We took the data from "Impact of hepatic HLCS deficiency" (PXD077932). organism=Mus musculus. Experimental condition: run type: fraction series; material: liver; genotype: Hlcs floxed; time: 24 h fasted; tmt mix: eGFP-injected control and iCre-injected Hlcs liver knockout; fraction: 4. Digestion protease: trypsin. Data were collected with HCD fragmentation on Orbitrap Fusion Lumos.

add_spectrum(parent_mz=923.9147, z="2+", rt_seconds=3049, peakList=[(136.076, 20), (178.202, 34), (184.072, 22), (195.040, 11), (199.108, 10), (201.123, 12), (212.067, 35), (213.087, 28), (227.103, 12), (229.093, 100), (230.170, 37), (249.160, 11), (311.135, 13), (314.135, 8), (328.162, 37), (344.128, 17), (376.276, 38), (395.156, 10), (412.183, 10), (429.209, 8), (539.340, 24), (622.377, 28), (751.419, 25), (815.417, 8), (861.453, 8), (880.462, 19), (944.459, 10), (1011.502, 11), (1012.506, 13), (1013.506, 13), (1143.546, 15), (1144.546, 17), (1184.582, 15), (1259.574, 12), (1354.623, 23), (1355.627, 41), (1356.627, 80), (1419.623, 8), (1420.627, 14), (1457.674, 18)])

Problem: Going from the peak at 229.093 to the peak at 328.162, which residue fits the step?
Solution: The residue matching the gap of 99.069 is valine (V), residue mass 99.068.

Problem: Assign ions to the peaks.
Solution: 136.076 Imm-Y, 212.067 b2-NH3, 229.093 b2, 230.170 intact tag, 311.135 b3-NH3, 314.135 int TPD, 328.162 b3, 344.128 int PDM, 376.276 y1, 412.183 b4-NH3, 429.209 b4, 539.340 y2, 622.377 y3-CH4SO, 751.419 y4-CH4SO, 815.417 y4, 880.462 y5-CH4SO, 944.459 y5, 1011.502 y6-CH4SO, 1012.506 y6-CH4SO iso1, 1013.506 y6-CH4SO iso2, 1354.623 y9-CH4SO

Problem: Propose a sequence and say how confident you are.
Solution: NNVTPDMMEEM[Oxidation]YK[TMT6plex]
Posterior probability: 0.99
Also possible: none

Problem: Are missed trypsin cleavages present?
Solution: No, none.